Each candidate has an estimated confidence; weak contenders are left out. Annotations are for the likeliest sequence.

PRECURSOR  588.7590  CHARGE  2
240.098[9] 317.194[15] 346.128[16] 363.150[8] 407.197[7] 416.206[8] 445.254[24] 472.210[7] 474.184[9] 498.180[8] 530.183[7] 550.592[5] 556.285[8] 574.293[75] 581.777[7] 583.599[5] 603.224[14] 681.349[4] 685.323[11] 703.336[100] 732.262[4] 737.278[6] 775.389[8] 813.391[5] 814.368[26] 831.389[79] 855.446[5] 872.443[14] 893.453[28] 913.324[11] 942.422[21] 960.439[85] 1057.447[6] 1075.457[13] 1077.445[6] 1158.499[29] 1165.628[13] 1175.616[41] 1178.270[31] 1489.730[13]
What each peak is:
mz,ion
317.194,y3+
445.254,y4+
574.293,y5+
703.336,y6+
831.389,y7+
416.206,y7++
960.439,y8+
1075.457,y9+
346.128,b3+
474.184,b4+
603.224,b5+
732.262,b6+
556.285,y5-H2O+
685.323,y6-H2O+
813.391,y7-H2O+
814.368,y7-NH3+
407.197,y7-H2O++
942.422,y8-H2O+
472.210,y8-NH3++
1057.447,y9-H2O+
Top candidate: TDEQEEQAAR
Assignment confidence: 0.99
PTMs: none
Calculated mass: 1175.5055 Da
Precursor mass error: -1.7 ppm
Matched intensity: 67%
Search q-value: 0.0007
Organism: Mus musculus
Observed mass: 1175.503 Da
Specificity: one end was not made by the enzyme

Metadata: The biological source of the sample is Mus musculus. The sample: extract: BONCAT-labelled protein enrichment (DBCO beads). Digest: trypsin. The instrument was timsTOF Pro.